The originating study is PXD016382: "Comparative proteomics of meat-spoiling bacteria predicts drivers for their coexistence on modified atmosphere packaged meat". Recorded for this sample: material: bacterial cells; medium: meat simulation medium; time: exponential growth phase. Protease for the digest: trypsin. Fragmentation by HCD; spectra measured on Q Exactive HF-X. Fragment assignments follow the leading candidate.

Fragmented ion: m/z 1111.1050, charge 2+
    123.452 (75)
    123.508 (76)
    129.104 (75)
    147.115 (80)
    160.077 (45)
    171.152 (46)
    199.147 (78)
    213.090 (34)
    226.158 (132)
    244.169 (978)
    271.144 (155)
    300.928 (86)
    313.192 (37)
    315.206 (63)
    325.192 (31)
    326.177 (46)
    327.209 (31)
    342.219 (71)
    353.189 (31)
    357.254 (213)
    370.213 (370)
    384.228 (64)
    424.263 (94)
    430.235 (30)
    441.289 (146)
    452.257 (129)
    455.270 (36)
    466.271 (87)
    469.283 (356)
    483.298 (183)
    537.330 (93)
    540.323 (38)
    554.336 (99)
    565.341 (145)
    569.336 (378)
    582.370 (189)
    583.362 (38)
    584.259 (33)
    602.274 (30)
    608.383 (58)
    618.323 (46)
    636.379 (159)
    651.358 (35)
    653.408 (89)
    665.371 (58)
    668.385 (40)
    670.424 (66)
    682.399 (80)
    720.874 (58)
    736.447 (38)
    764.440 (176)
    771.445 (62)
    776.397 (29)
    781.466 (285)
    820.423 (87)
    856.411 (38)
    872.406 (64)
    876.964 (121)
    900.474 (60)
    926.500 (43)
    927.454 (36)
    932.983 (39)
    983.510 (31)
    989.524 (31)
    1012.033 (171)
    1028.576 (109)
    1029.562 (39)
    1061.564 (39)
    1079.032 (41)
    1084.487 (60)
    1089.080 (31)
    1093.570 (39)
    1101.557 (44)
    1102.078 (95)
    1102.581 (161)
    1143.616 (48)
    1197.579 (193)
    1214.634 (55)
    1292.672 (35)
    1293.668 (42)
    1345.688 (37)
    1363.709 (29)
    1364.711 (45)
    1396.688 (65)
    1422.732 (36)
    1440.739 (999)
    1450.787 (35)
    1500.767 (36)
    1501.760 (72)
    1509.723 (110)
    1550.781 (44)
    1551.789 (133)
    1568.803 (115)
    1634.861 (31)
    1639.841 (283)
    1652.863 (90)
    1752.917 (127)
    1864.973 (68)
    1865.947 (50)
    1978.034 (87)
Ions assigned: 129.10 -> y_1-H2O; 147.12 -> y_1; 171.15 -> a_2; 199.15 -> b_2; 213.09 -> internal PD; 226.16 -> y_2-H2O; 244.17 -> y_2; 271.14 -> internal VGN; 313.19 -> internal IAQ; 326.18 -> internal PDI; 327.21 -> internal NVI; 342.22 -> a_4; 353.19 -> b_4-NH3; 357.25 -> y_3; 370.21 -> b_4; 384.23 -> internal GNVI; 441.29 -> a_5; 452.26 -> b_5-NH3; 469.28 -> b_5; 565.34 -> b_6-NH3; 569.34 -> y_5; 582.37 -> b_6; 636.38 -> b_7-NH3; 653.41 -> b_7; 720.87 -> y_13^2+; 764.44 -> b_8-NH3; 776.40 -> y_14-NH3^2+; 781.47 -> b_8; 820.42 -> y_15^2+; 876.96 -> y_16^2+; 900.47 -> y_8; 926.50 -> y_17^2+; 932.98 -> b_18^2+; 989.52 -> b_19^2+; 1012.03 -> y_19^2+; 1028.58 -> y_9; 1061.56 -> y_20^2+; 1102.58 -> p-NH3^2+; 1214.63 -> y_11; 1422.73 -> y_13-H2O; 1440.74 -> y_13; 1550.78 -> y_14-H2O; 1568.80 -> y_14; 1634.86 -> b_16-H2O; 1639.84 -> y_15; 1652.86 -> b_16; 1752.92 -> y_16; 1978.03 -> b_19
Peptide: VVGNVIAQPEADKETTPDIPK (confidence 99%)
Mods: none | Mass error: +14.3 ppm | Backbone bonds with an ion: 14 of 20 | Stretches of unproven order: G3-N4, P9-E10, A11-D12, E14-T16, P17-D18